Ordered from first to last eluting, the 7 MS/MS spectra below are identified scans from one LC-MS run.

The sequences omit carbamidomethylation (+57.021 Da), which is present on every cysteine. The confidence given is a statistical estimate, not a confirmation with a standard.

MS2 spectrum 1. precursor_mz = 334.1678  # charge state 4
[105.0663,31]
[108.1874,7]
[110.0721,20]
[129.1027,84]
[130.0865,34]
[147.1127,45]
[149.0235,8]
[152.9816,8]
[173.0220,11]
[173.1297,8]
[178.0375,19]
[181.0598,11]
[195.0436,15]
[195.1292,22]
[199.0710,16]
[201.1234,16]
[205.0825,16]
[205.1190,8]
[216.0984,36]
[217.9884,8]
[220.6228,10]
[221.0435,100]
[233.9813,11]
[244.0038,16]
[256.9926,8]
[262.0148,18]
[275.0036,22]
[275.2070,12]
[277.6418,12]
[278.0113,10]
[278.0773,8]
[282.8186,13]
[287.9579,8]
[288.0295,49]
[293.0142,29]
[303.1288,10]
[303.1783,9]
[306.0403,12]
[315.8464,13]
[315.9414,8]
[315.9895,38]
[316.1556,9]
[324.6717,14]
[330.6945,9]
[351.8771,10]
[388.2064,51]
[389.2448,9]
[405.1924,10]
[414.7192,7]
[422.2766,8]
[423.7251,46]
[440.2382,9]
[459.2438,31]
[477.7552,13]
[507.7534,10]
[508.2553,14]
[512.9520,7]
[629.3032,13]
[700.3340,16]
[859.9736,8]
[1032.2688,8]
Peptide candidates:
* SQSNAADRDNKK 0.99
Fragment annotation: 129.10: y1-18, 130.09: y1-17, 147.11: y1, 195.13: y3^2+, 199.07: b2-17, 216.10: b2, 275.21: y2, 282.82: y7^3+, 303.13: b3, 330.69: y5^2+, 388.21: y6^2+, 414.72: y7-18^2+, 423.73: y7^2+, 459.24: y8^2+, 507.75: y9-17^2+

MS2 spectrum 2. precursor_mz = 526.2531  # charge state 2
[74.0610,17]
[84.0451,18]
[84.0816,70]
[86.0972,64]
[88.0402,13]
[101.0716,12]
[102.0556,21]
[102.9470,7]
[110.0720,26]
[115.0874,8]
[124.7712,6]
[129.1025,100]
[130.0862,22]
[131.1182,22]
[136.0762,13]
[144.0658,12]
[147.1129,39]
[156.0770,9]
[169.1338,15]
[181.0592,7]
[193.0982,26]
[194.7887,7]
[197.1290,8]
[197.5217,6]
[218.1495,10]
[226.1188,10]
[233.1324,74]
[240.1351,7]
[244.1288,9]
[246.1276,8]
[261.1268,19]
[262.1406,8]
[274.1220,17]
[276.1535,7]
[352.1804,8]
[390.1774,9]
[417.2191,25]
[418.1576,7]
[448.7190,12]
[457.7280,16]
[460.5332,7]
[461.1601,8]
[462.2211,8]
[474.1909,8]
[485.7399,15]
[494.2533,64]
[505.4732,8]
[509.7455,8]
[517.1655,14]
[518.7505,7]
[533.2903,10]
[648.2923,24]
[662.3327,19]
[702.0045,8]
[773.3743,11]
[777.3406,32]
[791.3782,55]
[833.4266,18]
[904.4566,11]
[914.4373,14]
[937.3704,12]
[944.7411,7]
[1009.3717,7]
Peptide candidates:
* M[+15.9949]IEEEKEK 0.99
Fragment annotation: 84.05: Imm-E-18, 84.08: Imm-K-17, 86.10: Imm-L/I, 102.06: Imm-E, 129.10: y1-18, 130.09: y1-17, 147.11: y1, 197.13: b2-64, 233.13: a2, 261.13: b2, 276.15: y2, 494.25: parent-64^2+, 533.29: y4, 662.33: y5, 773.37: y6-18, 791.38: y6, 904.46: y7

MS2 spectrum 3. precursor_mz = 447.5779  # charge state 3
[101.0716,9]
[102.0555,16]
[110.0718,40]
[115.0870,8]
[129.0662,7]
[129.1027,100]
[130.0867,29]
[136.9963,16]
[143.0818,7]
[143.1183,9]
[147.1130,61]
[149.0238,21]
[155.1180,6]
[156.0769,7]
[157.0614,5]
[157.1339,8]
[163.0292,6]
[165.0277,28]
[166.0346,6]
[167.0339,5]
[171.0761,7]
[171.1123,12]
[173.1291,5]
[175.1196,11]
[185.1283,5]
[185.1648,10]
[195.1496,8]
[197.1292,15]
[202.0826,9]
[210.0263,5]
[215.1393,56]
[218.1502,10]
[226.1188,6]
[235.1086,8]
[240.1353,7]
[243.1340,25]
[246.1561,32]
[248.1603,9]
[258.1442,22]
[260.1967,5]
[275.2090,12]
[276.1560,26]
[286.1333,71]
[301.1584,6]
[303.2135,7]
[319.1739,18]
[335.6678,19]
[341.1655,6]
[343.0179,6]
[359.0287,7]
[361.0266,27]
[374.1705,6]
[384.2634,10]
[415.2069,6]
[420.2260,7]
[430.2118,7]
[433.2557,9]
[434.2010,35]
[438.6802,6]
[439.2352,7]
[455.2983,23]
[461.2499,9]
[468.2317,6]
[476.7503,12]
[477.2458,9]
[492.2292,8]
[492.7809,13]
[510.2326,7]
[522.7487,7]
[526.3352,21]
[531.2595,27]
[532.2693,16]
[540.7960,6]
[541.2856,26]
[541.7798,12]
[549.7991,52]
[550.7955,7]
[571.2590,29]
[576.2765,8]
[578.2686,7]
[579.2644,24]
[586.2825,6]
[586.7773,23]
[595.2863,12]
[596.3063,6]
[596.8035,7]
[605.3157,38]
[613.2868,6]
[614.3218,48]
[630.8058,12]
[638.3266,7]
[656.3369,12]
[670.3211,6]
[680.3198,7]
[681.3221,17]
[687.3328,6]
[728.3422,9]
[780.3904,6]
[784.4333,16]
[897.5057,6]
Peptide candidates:
* LENSLKDEHKK 0.99
Fragment annotation: 102.06: Imm-E, 110.07: Imm-H, 129.10: y1-18, 130.09: y1-17, 147.11: y1, 215.14: a2, 243.13: b2, 275.21: y2, 492.78: y8^2+, 510.23: internal-KDEH, 540.80: y9-18^2+, 541.29: y9-17^2+, 549.80: y9^2+, 605.32: y10-18^2+, 614.32: y10^2+, 638.33: y5-18, 656.34: y5, 784.43: y6

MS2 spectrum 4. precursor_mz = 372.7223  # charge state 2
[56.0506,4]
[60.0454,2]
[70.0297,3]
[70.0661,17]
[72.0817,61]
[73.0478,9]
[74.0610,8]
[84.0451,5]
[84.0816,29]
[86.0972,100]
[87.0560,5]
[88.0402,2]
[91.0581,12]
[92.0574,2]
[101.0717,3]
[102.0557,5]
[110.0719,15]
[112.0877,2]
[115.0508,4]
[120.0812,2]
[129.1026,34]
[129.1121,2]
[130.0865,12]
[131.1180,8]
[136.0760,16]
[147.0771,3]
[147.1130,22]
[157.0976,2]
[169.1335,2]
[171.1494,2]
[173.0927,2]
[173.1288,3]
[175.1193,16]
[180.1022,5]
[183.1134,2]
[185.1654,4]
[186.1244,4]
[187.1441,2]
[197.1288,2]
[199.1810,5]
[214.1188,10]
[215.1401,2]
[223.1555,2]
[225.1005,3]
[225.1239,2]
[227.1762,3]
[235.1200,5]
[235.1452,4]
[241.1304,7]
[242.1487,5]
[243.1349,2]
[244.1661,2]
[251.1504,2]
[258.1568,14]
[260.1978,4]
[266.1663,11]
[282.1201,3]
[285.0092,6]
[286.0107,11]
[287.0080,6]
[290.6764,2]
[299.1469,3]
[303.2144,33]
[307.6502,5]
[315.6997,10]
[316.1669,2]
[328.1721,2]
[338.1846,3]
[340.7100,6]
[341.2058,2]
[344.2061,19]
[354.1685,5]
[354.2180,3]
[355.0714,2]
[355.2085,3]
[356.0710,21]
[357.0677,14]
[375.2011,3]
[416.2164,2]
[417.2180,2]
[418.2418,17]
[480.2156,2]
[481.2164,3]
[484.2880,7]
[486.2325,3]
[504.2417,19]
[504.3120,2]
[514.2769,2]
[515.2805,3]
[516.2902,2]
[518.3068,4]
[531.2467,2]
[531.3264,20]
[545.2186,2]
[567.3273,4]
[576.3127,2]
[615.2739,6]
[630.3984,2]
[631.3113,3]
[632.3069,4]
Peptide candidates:
* GGVIDKR 0.98
Fragment annotation: 72.08: Imm-V, 84.08: Imm-K-17, 86.10: Imm-L/I, 87.06: a2, 88.04: Imm-D, 112.09: Imm-R-17, 115.05: b2, 129.11: Imm-R, 175.12: y1, 186.12: a3, 214.12: b3, 266.17: y4^2+, 303.21: y2, 315.70: y5^2+, 418.24: y3, 531.33: y4, 630.40: y5

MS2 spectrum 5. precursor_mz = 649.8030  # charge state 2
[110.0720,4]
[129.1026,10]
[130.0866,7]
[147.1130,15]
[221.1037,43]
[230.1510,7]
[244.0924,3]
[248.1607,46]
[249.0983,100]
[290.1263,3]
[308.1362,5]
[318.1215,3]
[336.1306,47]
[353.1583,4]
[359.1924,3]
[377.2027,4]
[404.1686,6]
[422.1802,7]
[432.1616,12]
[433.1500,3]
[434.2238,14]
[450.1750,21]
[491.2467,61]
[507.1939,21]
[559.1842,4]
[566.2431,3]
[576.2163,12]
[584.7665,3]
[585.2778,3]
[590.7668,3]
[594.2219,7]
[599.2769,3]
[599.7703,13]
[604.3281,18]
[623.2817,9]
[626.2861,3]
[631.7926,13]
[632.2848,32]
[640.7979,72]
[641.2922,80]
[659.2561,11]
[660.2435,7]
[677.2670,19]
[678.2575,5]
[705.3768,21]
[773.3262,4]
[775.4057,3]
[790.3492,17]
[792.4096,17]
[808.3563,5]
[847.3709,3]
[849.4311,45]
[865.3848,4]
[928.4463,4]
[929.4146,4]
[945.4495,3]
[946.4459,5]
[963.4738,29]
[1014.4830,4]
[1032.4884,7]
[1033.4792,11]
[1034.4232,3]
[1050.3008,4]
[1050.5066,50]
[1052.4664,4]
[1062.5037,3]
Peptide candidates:
* [-17.0265]-QHSNGSTIGGETK 0.99
Fragment annotation: 110.07: Imm-H, 129.10: y1-18, 130.09: y1-17, 147.11: y1, 221.10: a2, 230.15: y2-18, 244.09: internal-GGE, 248.16: y2, 249.10: b2, 308.14: a3, 318.12: b3-18, 336.13: b3, 359.19: y3-18, 377.20: y3, 422.18: a4, 432.16: b4-18, 433.15: b4-17, 434.22: y4, 450.18: b4, 491.25: y5, 507.19: b5, 576.22: b6-18, 585.28: y12-18^2+, 594.22: b6, 604.33: y6, 640.80: parent-18^2+, 641.29: parent-17^2+, 677.27: b7-18, 705.38: y7, 790.35: b8-18, 792.41: y8, 808.36: b8, 847.37: b9-18, 849.43: y9, 865.38: b9, 946.45: y10-17, 963.47: y10, 1032.49: y11-18, 1033.48: y11-17, 1034.42: b11-17, 1050.51: y11

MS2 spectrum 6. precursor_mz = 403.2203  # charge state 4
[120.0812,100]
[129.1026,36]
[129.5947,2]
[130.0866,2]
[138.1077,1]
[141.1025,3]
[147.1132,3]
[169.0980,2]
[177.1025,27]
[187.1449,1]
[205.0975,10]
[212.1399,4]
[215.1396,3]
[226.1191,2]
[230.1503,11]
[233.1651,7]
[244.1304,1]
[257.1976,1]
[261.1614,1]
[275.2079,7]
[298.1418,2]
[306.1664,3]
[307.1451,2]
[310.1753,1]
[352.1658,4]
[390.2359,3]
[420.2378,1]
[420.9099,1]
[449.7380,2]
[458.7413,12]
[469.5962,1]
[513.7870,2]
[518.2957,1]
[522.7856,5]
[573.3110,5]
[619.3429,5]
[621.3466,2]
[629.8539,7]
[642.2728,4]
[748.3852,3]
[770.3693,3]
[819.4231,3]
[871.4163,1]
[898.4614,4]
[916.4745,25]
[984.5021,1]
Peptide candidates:
* FGFITKPAETQDKK 0.99
Fragment annotation: 120.08: Imm-F, 129.10: y1-18, 129.59: y2-17^2+, 130.09: y1-17, 138.11: y2^2+, 141.10: internal-PA-28, 147.11: y1, 169.10: internal-PA, 177.10: a2, 187.14: internal-IT-28, 205.10: b2, 212.14: internal-TK-18, 215.14: internal-IT, 230.15: internal-TK, 233.17: internal-FI-28, 244.13: internal-DK, 257.20: y2-18, 261.16: internal-FI, 275.21: y2, 298.14: internal-PAE, 306.17: y8^3+, 310.18: y5^2+, 352.17: b3, 390.24: y3, 420.24: y11^3+, 449.74: y8-18^2+, 458.74: y8^2+, 513.79: y9-18^2+, 518.30: y4, 522.79: y9^2+, 573.31: y10^2+, 619.34: y5, 621.35: y11-17^2+, 629.85: y11^2+, 642.27: internal-PAETQD, 748.39: y6, 819.42: y7, 898.46: y8-18, 916.47: y8

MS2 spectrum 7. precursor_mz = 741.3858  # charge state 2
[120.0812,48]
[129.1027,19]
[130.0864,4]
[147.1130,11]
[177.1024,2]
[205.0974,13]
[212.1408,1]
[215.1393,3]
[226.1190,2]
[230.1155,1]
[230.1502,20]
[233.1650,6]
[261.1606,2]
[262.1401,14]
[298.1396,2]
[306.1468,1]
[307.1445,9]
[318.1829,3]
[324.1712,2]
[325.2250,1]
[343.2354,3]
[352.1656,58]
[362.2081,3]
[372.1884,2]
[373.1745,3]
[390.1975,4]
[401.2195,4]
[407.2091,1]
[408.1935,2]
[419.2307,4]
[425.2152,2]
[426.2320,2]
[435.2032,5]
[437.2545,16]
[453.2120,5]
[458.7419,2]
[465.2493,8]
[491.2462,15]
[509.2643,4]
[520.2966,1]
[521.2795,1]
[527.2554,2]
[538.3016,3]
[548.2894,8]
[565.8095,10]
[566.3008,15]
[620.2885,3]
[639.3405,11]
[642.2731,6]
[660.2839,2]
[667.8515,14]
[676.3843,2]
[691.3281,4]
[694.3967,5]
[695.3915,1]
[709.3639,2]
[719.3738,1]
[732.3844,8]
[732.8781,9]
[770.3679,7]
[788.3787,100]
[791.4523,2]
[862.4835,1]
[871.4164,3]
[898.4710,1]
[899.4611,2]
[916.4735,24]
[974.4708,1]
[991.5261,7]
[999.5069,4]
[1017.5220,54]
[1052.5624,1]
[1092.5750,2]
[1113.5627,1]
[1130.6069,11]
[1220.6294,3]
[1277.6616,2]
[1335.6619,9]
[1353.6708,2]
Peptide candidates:
* FGFITKPAETQDK 0.99
Fragment annotation: 120.08: Imm-F, 129.10: y1-18, 130.09: y1-17, 147.11: y1, 177.10: a2, 205.10: b2, 212.14: internal-TK-18, 215.14: internal-IT, 230.12: internal-TQ, 230.15: internal-TK, 233.17: internal-FI-28, 261.16: internal-FI, 262.14: y2, 298.14: internal-PAE, 318.18: internal-GFI, 324.17: a3, 325.23: internal-ITK-18, 343.24: internal-ITK, 352.17: b3, 362.21: internal-FIT, 372.19: y3-18, 373.17: y3-17, 390.20: y3, 419.23: internal-GFIT, 426.23: internal-KPAE, 437.25: a4, 458.74: y8^2+, 465.25: b4, 491.25: y4, 509.26: y9^2+, 538.30: a5, 548.29: b5-18, 565.81: y10^2+, 566.30: b5, 620.29: y5, 639.34: y11^2+, 642.27: internal-PAETQD, 667.85: y12^2+, 676.38: b6-18, 691.33: y6, 694.40: b6, 732.38: parent-18^2+, 732.88: parent-17^2+, 770.37: y7-18, 788.38: y7, 791.45: b7, 862.48: b8, 898.47: y8-18, 916.47: y8, 991.53: b9, 999.51: y9-18, 1017.52: y9, 1092.58: b10, 1130.61: y10, 1220.63: b11, 1335.66: b12

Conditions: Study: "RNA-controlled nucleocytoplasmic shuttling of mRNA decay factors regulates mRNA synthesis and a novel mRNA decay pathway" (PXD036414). Organism: Saccharomyces cerevisiae. The study asks how nucleocytoplasmic shuttling of the yeast mRNA decay factor Xrn1, imported by the karyopherin Kap120 through two nuclear localization sequences, controls mRNA synthesis and decay. Proteomics runs profile the interactome of FLAG-tagged Xrn1 purified from yeast. FLAG-tagged Xrn1 interactome affinity purified from yeast, separated by SDS-PAGE, in-gel trypsin digestion, LC-MS/MS on Q Exactive. Recorded for this sample: treatment: anti-FLAG pull-down (bait Xrn1-FLAG); extract: SDS-PAGE in-gel tryptic digest. Protease: trypsin. Measured on Q Exactive (HCD).